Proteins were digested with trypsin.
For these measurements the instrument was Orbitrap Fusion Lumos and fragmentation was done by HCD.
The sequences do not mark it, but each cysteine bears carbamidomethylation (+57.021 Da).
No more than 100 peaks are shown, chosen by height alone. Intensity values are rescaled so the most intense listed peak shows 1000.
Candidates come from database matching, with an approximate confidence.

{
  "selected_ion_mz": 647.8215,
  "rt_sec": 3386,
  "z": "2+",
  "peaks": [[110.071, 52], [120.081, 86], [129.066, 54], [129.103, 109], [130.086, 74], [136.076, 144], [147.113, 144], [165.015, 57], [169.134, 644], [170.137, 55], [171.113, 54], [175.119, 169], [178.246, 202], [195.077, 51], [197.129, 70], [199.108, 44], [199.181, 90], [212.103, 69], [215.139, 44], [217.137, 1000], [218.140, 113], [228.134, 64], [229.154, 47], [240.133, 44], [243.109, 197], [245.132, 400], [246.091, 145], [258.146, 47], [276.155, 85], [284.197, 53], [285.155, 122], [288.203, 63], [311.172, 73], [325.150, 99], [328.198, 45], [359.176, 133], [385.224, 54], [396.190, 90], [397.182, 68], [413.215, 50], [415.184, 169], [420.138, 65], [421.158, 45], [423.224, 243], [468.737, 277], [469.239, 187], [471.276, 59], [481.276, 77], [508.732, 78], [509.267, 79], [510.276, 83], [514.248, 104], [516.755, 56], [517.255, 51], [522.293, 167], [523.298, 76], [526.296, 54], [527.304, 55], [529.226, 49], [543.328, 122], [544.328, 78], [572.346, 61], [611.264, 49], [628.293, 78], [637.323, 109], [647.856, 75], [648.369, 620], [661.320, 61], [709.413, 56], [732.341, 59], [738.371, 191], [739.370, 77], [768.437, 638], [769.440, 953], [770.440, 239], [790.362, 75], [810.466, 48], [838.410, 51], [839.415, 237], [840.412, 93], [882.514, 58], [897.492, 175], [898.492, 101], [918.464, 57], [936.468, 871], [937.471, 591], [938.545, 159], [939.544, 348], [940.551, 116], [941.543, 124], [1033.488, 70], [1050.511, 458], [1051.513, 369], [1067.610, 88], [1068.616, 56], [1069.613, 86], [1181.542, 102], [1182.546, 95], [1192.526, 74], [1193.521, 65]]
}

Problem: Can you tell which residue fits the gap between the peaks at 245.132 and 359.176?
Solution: Subtraction gives 114.044, which matches the residue mass of asparagine (N) (114.043).

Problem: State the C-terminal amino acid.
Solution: The residue is lysine (K).

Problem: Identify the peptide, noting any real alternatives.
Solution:
1) IMNPTTDVFEK | almost certain

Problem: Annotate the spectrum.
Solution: 120.081 = imm F, 129.103 = y1-H2O, 130.086 = y1-NH3, 147.113 = y1, 217.137 = a2, 218.140 = a2 iso1, 245.132 = b2, 258.146 = y2-H2O, 276.155 = y2, 359.176 = b3, 415.184 = int. PTTD, 423.224 = y3, 468.737 = y8^2, 469.239 = y8^2 iso1, 514.248 = int. PTTDV, 516.755 = y9-H2O^2, 517.255 = y9-H2O^2 iso1, 522.293 = y4, 523.298 = y4 iso1, 637.323 = y5, 661.320 = int. PTTDVF, 738.371 = y6, 739.370 = y6 iso1, 839.415 = y7, 840.412 = y7 iso1, 918.464 = y8-H2O, 936.468 = y8, 937.471 = y8 iso1, 1033.488 = y9-NH3, 1050.511 = y9, 1051.513 = y9 iso1, 1181.542 = y10, 1182.546 = y10 iso1
Probable second peptide in the scan: AGNLGLPQPSLAR (2+), giving 129.066 = b2, 175.119 = y1, 243.109 = b3, 413.215 = b5, 526.296 = b6, 543.328 = y5, 768.437 = y7, 938.545 = y9